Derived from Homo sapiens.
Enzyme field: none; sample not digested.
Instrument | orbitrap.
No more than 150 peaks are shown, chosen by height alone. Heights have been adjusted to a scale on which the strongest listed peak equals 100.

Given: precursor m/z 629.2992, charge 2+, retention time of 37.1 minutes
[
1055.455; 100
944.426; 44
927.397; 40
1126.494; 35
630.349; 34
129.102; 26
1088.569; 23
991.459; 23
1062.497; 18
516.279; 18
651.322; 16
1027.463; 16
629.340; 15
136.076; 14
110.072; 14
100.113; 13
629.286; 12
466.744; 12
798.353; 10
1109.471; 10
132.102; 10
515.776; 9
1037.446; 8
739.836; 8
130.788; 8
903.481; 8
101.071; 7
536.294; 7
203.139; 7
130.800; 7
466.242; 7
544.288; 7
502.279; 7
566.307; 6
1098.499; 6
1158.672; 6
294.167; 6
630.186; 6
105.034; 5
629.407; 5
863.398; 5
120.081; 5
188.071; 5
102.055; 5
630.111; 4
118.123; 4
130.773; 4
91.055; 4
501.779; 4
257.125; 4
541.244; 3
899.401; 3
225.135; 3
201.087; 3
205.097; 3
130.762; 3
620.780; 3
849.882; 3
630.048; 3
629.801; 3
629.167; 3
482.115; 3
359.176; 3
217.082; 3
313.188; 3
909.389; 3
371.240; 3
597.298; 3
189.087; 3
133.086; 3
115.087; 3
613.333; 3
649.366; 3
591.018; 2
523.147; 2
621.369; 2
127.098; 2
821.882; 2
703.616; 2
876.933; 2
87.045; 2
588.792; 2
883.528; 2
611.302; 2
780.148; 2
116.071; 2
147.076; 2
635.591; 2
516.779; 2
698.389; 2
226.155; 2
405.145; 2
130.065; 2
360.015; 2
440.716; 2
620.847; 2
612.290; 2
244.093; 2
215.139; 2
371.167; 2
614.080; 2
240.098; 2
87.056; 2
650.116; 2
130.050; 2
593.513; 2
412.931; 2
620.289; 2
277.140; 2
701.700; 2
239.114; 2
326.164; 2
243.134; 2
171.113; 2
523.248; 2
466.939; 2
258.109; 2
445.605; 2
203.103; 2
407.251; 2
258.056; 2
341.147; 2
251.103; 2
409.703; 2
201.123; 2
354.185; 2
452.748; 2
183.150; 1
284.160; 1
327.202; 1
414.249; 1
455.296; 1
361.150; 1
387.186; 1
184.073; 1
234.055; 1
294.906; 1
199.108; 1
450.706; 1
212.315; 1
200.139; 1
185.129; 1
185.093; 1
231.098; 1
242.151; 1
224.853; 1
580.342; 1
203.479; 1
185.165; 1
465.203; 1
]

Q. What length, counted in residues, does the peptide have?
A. Residues: 10.

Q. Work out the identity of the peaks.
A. y1 132.102, y2 203.139, b2 294.167, b3 407.251, b4 536.294, b5 651.322, b5^2 326.164, b6 798.353, b7 927.397, b8 1055.455, b9 1126.494, y2-18 185.129, y3-18 313.188, b2-17 277.140, b7-64 863.398, b7-18 909.389, b8-64 991.459, b8-18 1037.446, b9-64 1062.497, b9-17 1109.471, a7 899.401, a8 1027.463, a9 1098.499, precursor-64^2 597.298, precursor-18^2 620.289, precursor-17^2 620.780, int. M[+15.9949]EQ 405.145, imm(Q) 101.071, imm(E) 102.055, imm(H) 110.072

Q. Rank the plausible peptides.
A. HRLEDM[+15.9949]EQAL
Conf.: 0.99

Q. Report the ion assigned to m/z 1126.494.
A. At m/z 1126.494 the ion is b9, which denotes the first 9 residues (HRLEDMEQA), charge 1+.

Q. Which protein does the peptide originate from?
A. Plasma protease C1 inhibitor (SERPING1, P05155), residues 365 to 374.

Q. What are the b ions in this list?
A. b2, b3, b4, b5, b6, b7, b8 and b9.